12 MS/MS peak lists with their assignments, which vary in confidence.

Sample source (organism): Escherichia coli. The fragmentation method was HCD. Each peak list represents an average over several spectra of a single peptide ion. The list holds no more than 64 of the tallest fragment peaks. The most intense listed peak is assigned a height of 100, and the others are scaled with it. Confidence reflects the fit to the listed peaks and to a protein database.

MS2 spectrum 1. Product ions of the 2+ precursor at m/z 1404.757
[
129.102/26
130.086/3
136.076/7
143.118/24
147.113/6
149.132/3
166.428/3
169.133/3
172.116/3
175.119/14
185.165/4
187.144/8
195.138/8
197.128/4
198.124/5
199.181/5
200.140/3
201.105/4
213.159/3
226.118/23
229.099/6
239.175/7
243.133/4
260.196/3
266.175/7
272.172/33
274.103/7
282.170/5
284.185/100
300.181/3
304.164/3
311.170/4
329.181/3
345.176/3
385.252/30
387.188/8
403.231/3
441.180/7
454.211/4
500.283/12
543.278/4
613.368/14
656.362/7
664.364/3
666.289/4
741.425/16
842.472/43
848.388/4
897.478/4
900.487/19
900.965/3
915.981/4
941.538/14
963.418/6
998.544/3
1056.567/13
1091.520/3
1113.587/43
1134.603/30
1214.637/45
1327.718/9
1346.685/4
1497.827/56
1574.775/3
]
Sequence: M(+15.99)FLTRIGFNSKAVITGDVTQIDLPR
Match confidence: 99%
Ions assigned:
[
129.102/26 unassigned
130.086/3 unassigned
136.076/7 unassigned
143.118/24 unassigned
147.113/6 unassigned
149.132/3 unassigned
166.428/3 unassigned
169.133/3 unassigned
172.116/3 unassigned
175.119/14 y1
185.165/4 int VI-CO
187.144/8 unassigned
195.138/8 unassigned
197.128/4 unassigned
198.124/5 unassigned
199.181/5 unassigned
200.140/3 int KA
201.105/4 unassigned
213.159/3 int VI
226.118/23 unassigned
229.099/6 unassigned
239.175/7 unassigned
243.133/4 unassigned
260.196/3 unassigned
266.175/7 unassigned
272.172/33 y2
274.103/7 int TGD
282.170/5 unassigned
284.185/100 unassigned
300.181/3 unassigned
304.164/3 unassigned
311.170/4 int VTQ-H2O
329.181/3 int VTQ
345.176/3 unassigned
385.252/30 y3
387.188/8 int ITGD
403.231/3 unassigned
441.180/7 unassigned
454.211/4 unassigned
500.283/12 y4
543.278/4 unassigned
613.368/14 y5
656.362/7 unassigned
664.364/3 y12²⁺
666.289/4 unassigned
741.425/16 y6
842.472/43 y7
848.388/4 unassigned
897.478/4 unassigned
900.487/19 unassigned
900.965/3 unassigned
915.981/4 unassigned
941.538/14 y8
963.418/6 unassigned
998.544/3 unassigned
1056.567/13 y9
1091.520/3 unassigned
1113.587/43 y10
1134.603/30 unassigned
1214.637/45 y11
1327.718/9 y12
1346.685/4 unassigned
1497.827/56 y14
1574.775/3 unassigned
]

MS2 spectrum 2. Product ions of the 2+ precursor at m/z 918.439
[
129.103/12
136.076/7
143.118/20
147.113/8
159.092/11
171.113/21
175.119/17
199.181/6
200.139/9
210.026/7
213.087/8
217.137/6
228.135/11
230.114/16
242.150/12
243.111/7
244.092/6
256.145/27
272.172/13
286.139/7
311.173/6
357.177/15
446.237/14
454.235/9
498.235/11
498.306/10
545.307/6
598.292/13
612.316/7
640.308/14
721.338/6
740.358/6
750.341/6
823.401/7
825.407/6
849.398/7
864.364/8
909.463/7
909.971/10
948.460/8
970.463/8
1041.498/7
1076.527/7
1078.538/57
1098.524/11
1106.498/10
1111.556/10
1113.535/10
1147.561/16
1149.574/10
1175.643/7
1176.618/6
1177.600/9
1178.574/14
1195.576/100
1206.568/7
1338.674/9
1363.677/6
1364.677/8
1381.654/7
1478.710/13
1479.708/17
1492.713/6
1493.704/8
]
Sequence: AVADPWPGAFSY(+28.99)VGNQK
Match confidence: 99%
Ions assigned:
[
129.103/12 y1-H2O
136.076/7 Y immonium
143.118/20 a2
147.113/8 y1
159.092/11 W immonium
171.113/21 b2
175.119/17 unassigned
199.181/6 unassigned
200.139/9 unassigned
210.026/7 unassigned
213.087/8 unassigned
217.137/6 unassigned
228.135/11 unassigned
230.114/16 unassigned
242.150/12 b3
243.111/7 unassigned
244.092/6 unassigned
256.145/27 unassigned
272.172/13 unassigned
286.139/7 int VAD
311.173/6 unassigned
357.177/15 b4
446.237/14 y4
454.235/9 b5
498.235/11 unassigned
498.306/10 unassigned
545.307/6 y5
598.292/13 unassigned
612.316/7 a6
640.308/14 b6
721.338/6 unassigned
740.358/6 y13²⁺
750.341/6 unassigned
823.401/7 unassigned
825.407/6 unassigned
849.398/7 unassigned
864.364/8 unassigned
909.463/7 unassigned
909.971/10 unassigned
948.460/8 unassigned
970.463/8 unassigned
1041.498/7 unassigned
1076.527/7 unassigned
1078.538/57 unassigned
1098.524/11 unassigned
1106.498/10 unassigned
1111.556/10 unassigned
1113.535/10 unassigned
1147.561/16 unassigned
1149.574/10 unassigned
1175.643/7 unassigned
1176.618/6 unassigned
1177.600/9 unassigned
1178.574/14 y11-H2O
1195.576/100 unassigned
1206.568/7 unassigned
1338.674/9 unassigned
1363.677/6 unassigned
1364.677/8 unassigned
1381.654/7 unassigned
1478.710/13 unassigned
1479.708/17 y13
1492.713/6 unassigned
1493.704/8 unassigned
]

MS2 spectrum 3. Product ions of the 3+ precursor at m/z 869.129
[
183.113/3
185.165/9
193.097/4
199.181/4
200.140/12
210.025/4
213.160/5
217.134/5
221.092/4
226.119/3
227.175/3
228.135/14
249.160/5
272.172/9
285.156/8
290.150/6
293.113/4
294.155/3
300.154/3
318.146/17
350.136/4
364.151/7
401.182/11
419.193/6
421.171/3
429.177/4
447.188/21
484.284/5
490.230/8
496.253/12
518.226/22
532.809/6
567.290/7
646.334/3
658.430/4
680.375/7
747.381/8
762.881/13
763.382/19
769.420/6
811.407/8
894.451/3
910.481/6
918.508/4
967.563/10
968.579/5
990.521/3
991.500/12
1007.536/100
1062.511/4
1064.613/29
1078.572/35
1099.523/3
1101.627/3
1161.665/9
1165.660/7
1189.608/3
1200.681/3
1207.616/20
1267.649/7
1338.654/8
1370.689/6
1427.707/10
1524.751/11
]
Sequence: NLGIELTDDQLN(+0.98)ITPPPDVNGLKK
Match confidence: 45%
Other candidates: NLGIELTDDQ(+0.98)LNITPPPDVNGLKK - 45%
Ions assigned (first sequence):
[
183.113/3 unassigned
185.165/9 unassigned
193.097/4 unassigned
199.181/4 unassigned
200.140/12 a2
210.025/4 unassigned
213.160/5 unassigned
217.134/5 unassigned
221.092/4 unassigned
226.119/3 unassigned
227.175/3 unassigned
228.135/14 b2
249.160/5 unassigned
272.172/9 unassigned
285.156/8 b3
290.150/6 unassigned
293.113/4 unassigned
294.155/3 unassigned
300.154/3 unassigned
318.146/17 unassigned
350.136/4 unassigned
364.151/7 unassigned
401.182/11 unassigned
419.193/6 unassigned
421.171/3 unassigned
429.177/4 unassigned
447.188/21 unassigned
484.284/5 y9²⁺
490.230/8 unassigned
496.253/12 unassigned
518.226/22 unassigned
532.809/6 y10²⁺
567.290/7 unassigned
646.334/3 unassigned
658.430/4 y6
680.375/7 unassigned
747.381/8 unassigned
762.881/13 unassigned
763.382/19 unassigned
769.420/6 unassigned
811.407/8 unassigned
894.451/3 unassigned
910.481/6 unassigned
918.508/4 unassigned
967.563/10 y9
968.579/5 y9+i
990.521/3 unassigned
991.500/12 unassigned
1007.536/100 unassigned
1062.511/4 unassigned
1064.613/29 y10
1078.572/35 unassigned
1099.523/3 b10
1101.627/3 unassigned
1161.665/9 unassigned
1165.660/7 y11
1189.608/3 unassigned
1200.681/3 unassigned
1207.616/20 unassigned
1267.649/7 unassigned
1338.654/8 unassigned
1370.689/6 unassigned
1427.707/10 unassigned
1524.751/11 b14-NH3
]

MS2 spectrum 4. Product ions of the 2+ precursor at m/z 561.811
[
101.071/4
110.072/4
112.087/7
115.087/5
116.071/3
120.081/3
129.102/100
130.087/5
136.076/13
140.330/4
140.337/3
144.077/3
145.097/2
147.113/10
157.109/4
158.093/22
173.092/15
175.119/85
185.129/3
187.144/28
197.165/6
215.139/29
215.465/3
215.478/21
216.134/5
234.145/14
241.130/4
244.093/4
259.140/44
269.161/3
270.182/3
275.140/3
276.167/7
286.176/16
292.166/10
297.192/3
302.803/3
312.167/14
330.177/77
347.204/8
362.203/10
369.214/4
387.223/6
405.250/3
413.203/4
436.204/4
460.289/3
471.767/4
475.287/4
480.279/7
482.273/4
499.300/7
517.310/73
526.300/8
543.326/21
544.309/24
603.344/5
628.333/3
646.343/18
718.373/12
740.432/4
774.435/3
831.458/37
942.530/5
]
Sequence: YKLDQLSQK
Match confidence: 85%
Other candidates: YKLDQLQSK - 5%
Ions assigned (first sequence):
[
101.071/4 Q immonium
110.072/4 unassigned
112.087/7 unassigned
115.087/5 unassigned
116.071/3 unassigned
120.081/3 unassigned
129.102/100 y1-H2O
130.087/5 y1-NH3
136.076/13 Y immonium
140.330/4 unassigned
140.337/3 unassigned
144.077/3 unassigned
145.097/2 unassigned
147.113/10 y1
157.109/4 unassigned
158.093/22 unassigned
173.092/15 unassigned
175.119/85 unassigned
185.129/3 unassigned
187.144/28 unassigned
197.165/6 unassigned
215.139/29 unassigned
215.465/3 unassigned
215.478/21 unassigned
216.134/5 unassigned
234.145/14 unassigned
241.130/4 unassigned
244.093/4 unassigned
259.140/44 unassigned
269.161/3 unassigned
270.182/3 unassigned
275.140/3 b2-NH3
276.167/7 unassigned
286.176/16 unassigned
292.166/10 b2
297.192/3 unassigned
302.803/3 unassigned
312.167/14 unassigned
330.177/77 unassigned
347.204/8 unassigned
362.203/10 y3
369.214/4 unassigned
387.223/6 unassigned
405.250/3 b3
413.203/4 unassigned
436.204/4 unassigned
460.289/3 unassigned
471.767/4 y8-NH3²⁺
475.287/4 y4
480.279/7 y8²⁺
482.273/4 unassigned
499.300/7 unassigned
517.310/73 unassigned
526.300/8 unassigned
543.326/21 unassigned
544.309/24 unassigned
603.344/5 y5
628.333/3 unassigned
646.343/18 unassigned
718.373/12 y6
740.432/4 unassigned
774.435/3 unassigned
831.458/37 y7
942.530/5 y8-NH3
]

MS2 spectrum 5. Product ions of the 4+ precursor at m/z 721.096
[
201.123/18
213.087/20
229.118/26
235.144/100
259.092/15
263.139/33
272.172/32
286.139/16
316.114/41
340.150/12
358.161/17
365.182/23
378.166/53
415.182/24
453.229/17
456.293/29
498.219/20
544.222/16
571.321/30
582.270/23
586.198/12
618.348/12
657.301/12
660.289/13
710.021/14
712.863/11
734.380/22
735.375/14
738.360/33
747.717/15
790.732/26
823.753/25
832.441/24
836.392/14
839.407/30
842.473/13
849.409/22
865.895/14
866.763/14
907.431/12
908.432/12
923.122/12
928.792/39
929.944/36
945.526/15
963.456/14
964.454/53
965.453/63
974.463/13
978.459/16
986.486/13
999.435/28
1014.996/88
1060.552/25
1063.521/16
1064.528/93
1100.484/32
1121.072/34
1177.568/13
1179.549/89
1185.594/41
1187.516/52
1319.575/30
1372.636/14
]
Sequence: QKGAVPYAYTANLGQPDEEDYDAIPR
Match confidence: 90%
Ions assigned:
[
201.123/18 unassigned
213.087/20 unassigned
229.118/26 unassigned
235.144/100 unassigned
259.092/15 unassigned
263.139/33 unassigned
272.172/32 y2
286.139/16 unassigned
316.114/41 unassigned
340.150/12 unassigned
358.161/17 unassigned
365.182/23 unassigned
378.166/53 unassigned
415.182/24 unassigned
453.229/17 unassigned
456.293/29 y4
498.219/20 unassigned
544.222/16 unassigned
571.321/30 y5
582.270/23 unassigned
586.198/12 unassigned
618.348/12 unassigned
657.301/12 unassigned
660.289/13 y11²⁺
710.021/14 unassigned
712.863/11 unassigned
734.380/22 y6
735.375/14 y6+i
738.360/33 unassigned
747.717/15 unassigned
790.732/26 unassigned
823.753/25 unassigned
832.441/24 unassigned
836.392/14 unassigned
839.407/30 unassigned
842.473/13 unassigned
849.409/22 y7
865.895/14 unassigned
866.763/14 unassigned
907.431/12 unassigned
908.432/12 unassigned
923.122/12 unassigned
928.792/39 unassigned
929.944/36 unassigned
945.526/15 unassigned
963.456/14 unassigned
964.454/53 unassigned
965.453/63 unassigned
974.463/13 unassigned
978.459/16 y8
986.486/13 unassigned
999.435/28 unassigned
1014.996/88 unassigned
1060.552/25 unassigned
1063.521/16 unassigned
1064.528/93 unassigned
1100.484/32 unassigned
1121.072/34 unassigned
1177.568/13 unassigned
1179.549/89 unassigned
1185.594/41 unassigned
1187.516/52 unassigned
1319.575/30 y11
1372.636/14 unassigned
]

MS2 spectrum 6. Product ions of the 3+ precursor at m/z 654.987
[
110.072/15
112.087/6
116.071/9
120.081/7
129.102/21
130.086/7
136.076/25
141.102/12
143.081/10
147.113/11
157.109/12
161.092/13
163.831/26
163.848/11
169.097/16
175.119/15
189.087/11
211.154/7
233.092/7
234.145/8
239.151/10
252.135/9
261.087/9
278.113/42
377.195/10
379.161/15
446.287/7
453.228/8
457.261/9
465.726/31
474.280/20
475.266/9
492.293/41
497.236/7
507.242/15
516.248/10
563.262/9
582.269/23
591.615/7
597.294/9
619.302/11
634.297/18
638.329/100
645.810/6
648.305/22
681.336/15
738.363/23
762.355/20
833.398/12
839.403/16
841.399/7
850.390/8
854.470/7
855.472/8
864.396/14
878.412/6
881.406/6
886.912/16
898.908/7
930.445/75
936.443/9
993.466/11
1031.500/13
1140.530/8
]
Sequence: VIAEGRY(+28.99)NTPAQAADAMR
Match confidence: 90%
Ions assigned:
[
110.072/15 unassigned
112.087/6 R-NH3 immonium
116.071/9 unassigned
120.081/7 unassigned
129.102/21 unassigned
130.086/7 unassigned
136.076/25 Y immonium
141.102/12 unassigned
143.081/10 unassigned
147.113/11 unassigned
157.109/12 y1-H2O
161.092/13 unassigned
163.831/26 unassigned
163.848/11 unassigned
169.097/16 unassigned
175.119/15 y1
189.087/11 unassigned
211.154/7 unassigned
233.092/7 unassigned
234.145/8 unassigned
239.151/10 unassigned
252.135/9 unassigned
261.087/9 unassigned
278.113/42 unassigned
377.195/10 y3
379.161/15 unassigned
446.287/7 unassigned
453.228/8 unassigned
457.261/9 unassigned
465.726/31 y9²⁺
474.280/20 unassigned
475.266/9 unassigned
492.293/41 unassigned
497.236/7 unassigned
507.242/15 y10-H2O²⁺
516.248/10 y10²⁺
563.262/9 y5
582.269/23 unassigned
591.615/7 unassigned
597.294/9 unassigned
619.302/11 unassigned
634.297/18 y6
638.329/100 unassigned
645.810/6 unassigned
648.305/22 unassigned
681.336/15 unassigned
738.363/23 unassigned
762.355/20 y7
833.398/12 y8
839.403/16 unassigned
841.399/7 unassigned
850.390/8 unassigned
854.470/7 unassigned
855.472/8 unassigned
864.396/14 unassigned
878.412/6 unassigned
881.406/6 unassigned
886.912/16 unassigned
898.908/7 unassigned
930.445/75 y9
936.443/9 unassigned
993.466/11 unassigned
1031.500/13 y10
1140.530/8 unassigned
]

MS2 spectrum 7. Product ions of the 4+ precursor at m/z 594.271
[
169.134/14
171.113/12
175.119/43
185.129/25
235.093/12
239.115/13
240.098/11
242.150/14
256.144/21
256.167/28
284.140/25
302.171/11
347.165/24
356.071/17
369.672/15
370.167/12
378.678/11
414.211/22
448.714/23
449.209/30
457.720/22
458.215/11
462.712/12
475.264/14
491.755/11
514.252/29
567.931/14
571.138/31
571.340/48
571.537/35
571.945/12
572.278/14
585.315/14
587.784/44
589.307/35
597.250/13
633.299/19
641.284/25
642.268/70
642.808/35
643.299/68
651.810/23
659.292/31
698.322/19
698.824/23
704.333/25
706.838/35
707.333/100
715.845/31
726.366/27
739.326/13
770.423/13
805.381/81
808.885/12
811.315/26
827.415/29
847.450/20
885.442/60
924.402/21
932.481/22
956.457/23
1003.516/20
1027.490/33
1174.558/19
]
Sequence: (+58.01)-QCK(+58.01)ANPWQQFAETHNKGDR
Match confidence: 99%
Ions assigned:
[
169.134/14 unassigned
171.113/12 unassigned
175.119/43 y1
185.129/25 unassigned
235.093/12 unassigned
239.115/13 int TH
240.098/11 unassigned
242.150/14 unassigned
256.144/21 int PW-CO
256.167/28 unassigned
284.140/25 int PW
302.171/11 unassigned
347.165/24 y3
356.071/17 unassigned
369.672/15 unassigned
370.167/12 unassigned
378.678/11 unassigned
414.211/22 y7²⁺
448.714/23 unassigned
449.209/30 int FAET
457.720/22 unassigned
458.215/11 unassigned
462.712/12 unassigned
475.264/14 y4
491.755/11 unassigned
514.252/29 y9²⁺
567.931/14 unassigned
571.138/31 unassigned
571.340/48 unassigned
571.537/35 unassigned
571.945/12 y14³⁺
572.278/14 y5-NH3
585.315/14 unassigned
587.784/44 y10²⁺
589.307/35 y5
597.250/13 unassigned
633.299/19 unassigned
641.284/25 unassigned
642.268/70 unassigned
642.808/35 y11-H2O²⁺
643.299/68 y11-NH3²⁺
651.810/23 y11²⁺
659.292/31 unassigned
698.322/19 unassigned
698.824/23 unassigned
704.333/25 unassigned
706.838/35 y12-H2O²⁺
707.333/100 y12-NH3²⁺
715.845/31 y12²⁺
726.366/27 y6
739.326/13 unassigned
770.423/13 unassigned
805.381/81 unassigned
808.885/12 y13²⁺
811.315/26 unassigned
827.415/29 y7
847.450/20 unassigned
885.442/60 unassigned
924.402/21 unassigned
932.481/22 unassigned
956.457/23 y8
1003.516/20 unassigned
1027.490/33 y9
1174.558/19 y10
]

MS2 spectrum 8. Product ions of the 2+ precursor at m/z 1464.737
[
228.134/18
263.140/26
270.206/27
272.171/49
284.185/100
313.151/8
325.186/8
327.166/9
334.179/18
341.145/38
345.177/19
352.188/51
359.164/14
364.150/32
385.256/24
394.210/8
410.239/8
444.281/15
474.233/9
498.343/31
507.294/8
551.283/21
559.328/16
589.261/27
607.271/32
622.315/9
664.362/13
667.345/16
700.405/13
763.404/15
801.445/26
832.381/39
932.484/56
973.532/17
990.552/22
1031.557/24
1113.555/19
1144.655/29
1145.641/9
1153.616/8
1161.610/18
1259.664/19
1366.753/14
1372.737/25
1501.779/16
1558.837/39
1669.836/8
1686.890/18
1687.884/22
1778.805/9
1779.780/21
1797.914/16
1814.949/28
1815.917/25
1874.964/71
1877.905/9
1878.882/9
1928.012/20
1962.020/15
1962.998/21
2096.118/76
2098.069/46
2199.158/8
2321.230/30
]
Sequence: SGVTFDPQ(+0.98)PALQQGELDLVMTSDILPR
Match confidence: 60%
Other candidates: SGVTFDPQPALQ(+0.98)QGELDLVMTSDILPR - 20%; SGVTFDPQPALQQ(+0.98)GELDLVMTSDILPR - 15%
Ions assigned (first sequence):
[
228.134/18 unassigned
263.140/26 unassigned
270.206/27 unassigned
272.171/49 y2
284.185/100 unassigned
313.151/8 unassigned
325.186/8 unassigned
327.166/9 b4-H2O
334.179/18 unassigned
341.145/38 unassigned
345.177/19 b4
352.188/51 unassigned
359.164/14 unassigned
364.150/32 int TFD
385.256/24 y3
394.210/8 unassigned
410.239/8 int PALQ
444.281/15 unassigned
474.233/9 b5-H2O
498.343/31 y4
507.294/8 unassigned
551.283/21 unassigned
559.328/16 unassigned
589.261/27 b6-H2O
607.271/32 b6
622.315/9 unassigned
664.362/13 unassigned
667.345/16 unassigned
700.405/13 y6
763.404/15 unassigned
801.445/26 y7
832.381/39 unassigned
932.484/56 y8
973.532/17 unassigned
990.552/22 unassigned
1031.557/24 y9
1113.555/19 unassigned
1144.655/29 y10
1145.641/9 y10+i
1153.616/8 unassigned
1161.610/18 y21²⁺
1259.664/19 y11
1366.753/14 unassigned
1372.737/25 y12
1501.779/16 y13
1558.837/39 y14
1669.836/8 b16
1686.890/18 y15
1687.884/22 y15+i
1778.805/9 unassigned
1779.780/21 unassigned
1797.914/16 y16-NH3
1814.949/28 y16
1815.917/25 unassigned
1874.964/71 unassigned
1877.905/9 unassigned
1878.882/9 unassigned
1928.012/20 y17
1962.020/15 unassigned
1962.998/21 unassigned
2096.118/76 y19
2098.069/46 unassigned
2199.158/8 unassigned
2321.230/30 unassigned
]

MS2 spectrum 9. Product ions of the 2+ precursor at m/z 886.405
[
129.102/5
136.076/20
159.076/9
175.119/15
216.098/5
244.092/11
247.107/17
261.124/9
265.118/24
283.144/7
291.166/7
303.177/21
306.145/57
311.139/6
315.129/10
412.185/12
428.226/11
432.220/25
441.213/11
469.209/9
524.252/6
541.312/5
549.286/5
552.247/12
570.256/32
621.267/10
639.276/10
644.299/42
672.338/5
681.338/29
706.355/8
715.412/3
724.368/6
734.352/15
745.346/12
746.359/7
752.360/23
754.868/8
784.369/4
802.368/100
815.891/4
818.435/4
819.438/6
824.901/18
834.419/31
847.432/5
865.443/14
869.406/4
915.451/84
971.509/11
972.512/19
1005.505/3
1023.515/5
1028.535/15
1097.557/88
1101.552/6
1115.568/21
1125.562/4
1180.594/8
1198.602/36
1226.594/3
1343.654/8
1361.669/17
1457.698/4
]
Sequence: NEANNQ(+0.98)EPFWLHSGK
Match confidence: 75%
Other candidates: NEANN(+0.98)QEPFWLHSGK - 15%
Ions assigned (first sequence):
[
129.102/5 y1-H2O
136.076/20 unassigned
159.076/9 unassigned
175.119/15 unassigned
216.098/5 a2
244.092/11 b2
247.107/17 unassigned
261.124/9 unassigned
265.118/24 unassigned
283.144/7 unassigned
291.166/7 y3
303.177/21 unassigned
306.145/57 unassigned
311.139/6 unassigned
315.129/10 b3
412.185/12 unassigned
428.226/11 y4
432.220/25 unassigned
441.213/11 unassigned
469.209/9 unassigned
524.252/6 unassigned
541.312/5 y5
549.286/5 unassigned
552.247/12 unassigned
570.256/32 unassigned
621.267/10 unassigned
639.276/10 unassigned
644.299/42 unassigned
672.338/5 y11²⁺
681.338/29 unassigned
706.355/8 unassigned
715.412/3 unassigned
724.368/6 unassigned
734.352/15 unassigned
745.346/12 unassigned
746.359/7 unassigned
752.360/23 unassigned
754.868/8 unassigned
784.369/4 unassigned
802.368/100 unassigned
815.891/4 unassigned
818.435/4 unassigned
819.438/6 unassigned
824.901/18 unassigned
834.419/31 unassigned
847.432/5 unassigned
865.443/14 unassigned
869.406/4 unassigned
915.451/84 unassigned
971.509/11 y8
972.512/19 unassigned
1005.505/3 unassigned
1023.515/5 unassigned
1028.535/15 unassigned
1097.557/88 unassigned
1101.552/6 unassigned
1115.568/21 unassigned
1125.562/4 unassigned
1180.594/8 unassigned
1198.602/36 unassigned
1226.594/3 unassigned
1343.654/8 y11
1361.669/17 unassigned
1457.698/4 y12
]

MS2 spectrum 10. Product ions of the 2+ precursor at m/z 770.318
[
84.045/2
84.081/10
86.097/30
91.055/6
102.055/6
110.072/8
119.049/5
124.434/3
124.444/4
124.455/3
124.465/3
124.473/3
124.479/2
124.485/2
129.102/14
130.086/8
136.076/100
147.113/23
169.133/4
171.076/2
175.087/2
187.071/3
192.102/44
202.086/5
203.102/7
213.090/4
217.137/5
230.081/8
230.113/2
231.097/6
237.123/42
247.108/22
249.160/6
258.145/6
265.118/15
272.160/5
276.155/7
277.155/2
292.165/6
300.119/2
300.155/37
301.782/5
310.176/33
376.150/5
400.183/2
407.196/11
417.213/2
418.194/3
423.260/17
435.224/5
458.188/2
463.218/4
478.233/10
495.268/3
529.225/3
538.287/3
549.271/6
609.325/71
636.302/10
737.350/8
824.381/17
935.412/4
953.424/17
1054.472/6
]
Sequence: IEY(+79.97)TESTSAAMEK
Match confidence: 80%
Other candidates: IEYT(+79.97)ESTSAAMEK - 20%
Ions assigned (first sequence):
[
84.045/2 E-H2O immonium
84.081/10 K-NH3 immonium
86.097/30 L/I immonium
91.055/6 unassigned
102.055/6 E immonium
110.072/8 unassigned
119.049/5 unassigned
124.434/3 unassigned
124.444/4 unassigned
124.455/3 unassigned
124.465/3 unassigned
124.473/3 unassigned
124.479/2 unassigned
124.485/2 unassigned
129.102/14 y1-H2O
130.086/8 y1-NH3
136.076/100 Y immonium
147.113/23 y1
169.133/4 unassigned
171.076/2 unassigned
175.087/2 unassigned
187.071/3 unassigned
192.102/44 unassigned
202.086/5 unassigned
203.102/7 unassigned
213.090/4 unassigned
217.137/5 unassigned
230.081/8 unassigned
230.113/2 int SAA
231.097/6 unassigned
237.123/42 unassigned
247.108/22 unassigned
249.160/6 unassigned
258.145/6 y2-H2O
265.118/15 unassigned
272.160/5 unassigned
276.155/7 y2
277.155/2 y2+i
292.165/6 unassigned
300.119/2 unassigned
300.155/37 unassigned
301.782/5 unassigned
310.176/33 unassigned
376.150/5 unassigned
400.183/2 unassigned
407.196/11 y3
417.213/2 unassigned
418.194/3 unassigned
423.260/17 unassigned
435.224/5 unassigned
458.188/2 unassigned
463.218/4 unassigned
478.233/10 y4
495.268/3 unassigned
529.225/3 unassigned
538.287/3 unassigned
549.271/6 y5
609.325/71 unassigned
636.302/10 y6
737.350/8 y7
824.381/17 y8
935.412/4 y9-H2O
953.424/17 y9
1054.472/6 y10
]

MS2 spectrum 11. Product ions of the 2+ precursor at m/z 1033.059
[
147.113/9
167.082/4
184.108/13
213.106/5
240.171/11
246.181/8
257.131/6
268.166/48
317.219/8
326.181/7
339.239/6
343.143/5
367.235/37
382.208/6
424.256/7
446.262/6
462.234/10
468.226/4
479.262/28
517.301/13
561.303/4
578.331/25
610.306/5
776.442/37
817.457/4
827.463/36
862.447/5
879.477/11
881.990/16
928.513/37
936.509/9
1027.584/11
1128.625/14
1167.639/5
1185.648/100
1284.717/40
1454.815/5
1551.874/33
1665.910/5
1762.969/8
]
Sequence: GLMPNPK(+43.01)VGTVTPNVAEAVK
Match confidence: 85%
Other candidates: (+43.01)-GLMPNPKVGTVTPNVAEAVK - 10%
Ions assigned (first sequence):
[
147.113/9 y1
167.082/4 unassigned
184.108/13 unassigned
213.106/5 unassigned
240.171/11 unassigned
246.181/8 y2
257.131/6 unassigned
268.166/48 unassigned
317.219/8 y3
326.181/7 unassigned
339.239/6 unassigned
343.143/5 int MPN
367.235/37 unassigned
382.208/6 int PNVA
424.256/7 unassigned
446.262/6 y4
462.234/10 unassigned
468.226/4 unassigned
479.262/28 unassigned
517.301/13 y5
561.303/4 unassigned
578.331/25 unassigned
610.306/5 b6
776.442/37 unassigned
817.457/4 unassigned
827.463/36 y8
862.447/5 unassigned
879.477/11 unassigned
881.990/16 unassigned
928.513/37 y9
936.509/9 unassigned
1027.584/11 y10
1128.625/14 y11
1167.639/5 y12-H2O
1185.648/100 y12
1284.717/40 y13
1454.815/5 unassigned
1551.874/33 unassigned
1665.910/5 unassigned
1762.969/8 unassigned
]

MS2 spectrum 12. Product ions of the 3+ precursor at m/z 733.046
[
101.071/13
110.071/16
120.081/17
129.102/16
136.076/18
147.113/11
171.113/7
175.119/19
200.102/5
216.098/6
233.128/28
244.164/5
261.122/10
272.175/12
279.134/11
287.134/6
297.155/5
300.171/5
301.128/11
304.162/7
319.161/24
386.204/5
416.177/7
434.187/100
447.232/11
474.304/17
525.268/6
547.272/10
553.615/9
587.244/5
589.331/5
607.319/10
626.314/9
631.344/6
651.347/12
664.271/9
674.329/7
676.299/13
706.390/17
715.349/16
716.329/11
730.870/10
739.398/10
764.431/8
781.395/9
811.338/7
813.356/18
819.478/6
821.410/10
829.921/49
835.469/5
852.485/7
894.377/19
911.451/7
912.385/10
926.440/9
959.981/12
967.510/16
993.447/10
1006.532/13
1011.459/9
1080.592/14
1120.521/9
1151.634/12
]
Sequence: HVEIQVLADGQ(+0.98)GNAIYLAER
Match confidence: 90%
Ions assigned:
[
101.071/13 Q immonium
110.071/16 H immonium
120.081/17 unassigned
129.102/16 unassigned
136.076/18 Y immonium
147.113/11 unassigned
171.113/7 unassigned
175.119/19 y1
200.102/5 unassigned
216.098/6 unassigned
233.128/28 unassigned
244.164/5 unassigned
261.122/10 unassigned
272.175/12 unassigned
279.134/11 unassigned
287.134/6 y2-NH3
297.155/5 unassigned
300.171/5 unassigned
301.128/11 unassigned
304.162/7 y2
319.161/24 unassigned
386.204/5 unassigned
416.177/7 unassigned
434.187/100 unassigned
447.232/11 unassigned
474.304/17 unassigned
525.268/6 unassigned
547.272/10 unassigned
553.615/9 unassigned
587.244/5 unassigned
589.331/5 unassigned
607.319/10 b5
626.314/9 unassigned
631.344/6 unassigned
651.347/12 y5
664.271/9 unassigned
674.329/7 unassigned
676.299/13 unassigned
706.390/17 b6
715.349/16 unassigned
716.329/11 unassigned
730.870/10 unassigned
739.398/10 unassigned
764.431/8 y6
781.395/9 unassigned
811.338/7 unassigned
813.356/18 unassigned
819.478/6 b7
821.410/10 unassigned
829.921/49 unassigned
835.469/5 y7
852.485/7 unassigned
894.377/19 unassigned
911.451/7 unassigned
912.385/10 unassigned
926.440/9 unassigned
959.981/12 unassigned
967.510/16 unassigned
993.447/10 unassigned
1006.532/13 y9
1011.459/9 unassigned
1080.592/14 unassigned
1120.521/9 unassigned
1151.634/12 unassigned
]